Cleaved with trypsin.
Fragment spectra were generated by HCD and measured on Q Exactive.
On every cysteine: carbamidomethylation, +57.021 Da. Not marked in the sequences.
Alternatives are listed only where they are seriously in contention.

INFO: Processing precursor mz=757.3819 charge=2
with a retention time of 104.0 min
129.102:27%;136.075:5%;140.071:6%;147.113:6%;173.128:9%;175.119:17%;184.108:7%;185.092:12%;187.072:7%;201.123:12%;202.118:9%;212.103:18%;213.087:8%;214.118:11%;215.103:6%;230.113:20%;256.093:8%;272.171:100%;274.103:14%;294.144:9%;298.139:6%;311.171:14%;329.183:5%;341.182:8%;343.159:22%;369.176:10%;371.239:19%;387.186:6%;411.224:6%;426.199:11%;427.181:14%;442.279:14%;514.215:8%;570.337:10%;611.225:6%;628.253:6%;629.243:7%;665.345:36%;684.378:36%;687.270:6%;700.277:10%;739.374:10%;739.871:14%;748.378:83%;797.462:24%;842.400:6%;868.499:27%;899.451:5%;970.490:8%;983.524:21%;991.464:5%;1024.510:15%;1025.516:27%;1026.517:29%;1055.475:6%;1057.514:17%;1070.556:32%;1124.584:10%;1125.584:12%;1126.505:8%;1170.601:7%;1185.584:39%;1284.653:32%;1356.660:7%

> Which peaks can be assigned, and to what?
y1 +R = 175.12, y2 +P = 272.17, y3 +V = 371.24, y4 +A = 442.28, y5 +Q = 570.34, y6 +N = 684.38, y7 +L = 797.46, y8 +A = 868.50, y9 +D = 983.52, y10 +S = 1070.56, y11 +D = 1185.58, y12 +V = 1284.65, b2 +QT = 230.11, b3 +V = 329.18, b2-H2O = 212.10, b2-NH3 = 213.09, b3-H2O = 311.17, b4-H2O = 426.20, b4-NH3 = 427.18, b5-NH3 = 514.22, b6-H2O = 628.25, b6-NH3 = 629.24, b7-NH3 = 700.28, b11-NH3 = 1126.51, a2 = 202.12, precursor-H2O 2+ = 748.38, TV-CO internal = 173.13, DA internal = 187.07, TV internal = 201.12, VD internal = 215.10, SDA-H2O internal = 256.09, SDA internal = 274.10, SDAL internal = 387.19

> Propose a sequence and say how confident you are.
QTVDSDALNQAVPR - 99%

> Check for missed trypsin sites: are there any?
It has none.

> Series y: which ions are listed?
y1, y2, y3, y4, y5, y6, y7, y8, y9, y10, y11 and y12.

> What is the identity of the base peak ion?
That's y2 at m/z 272.171, in other words the last 2 residues (PR), charge 1+.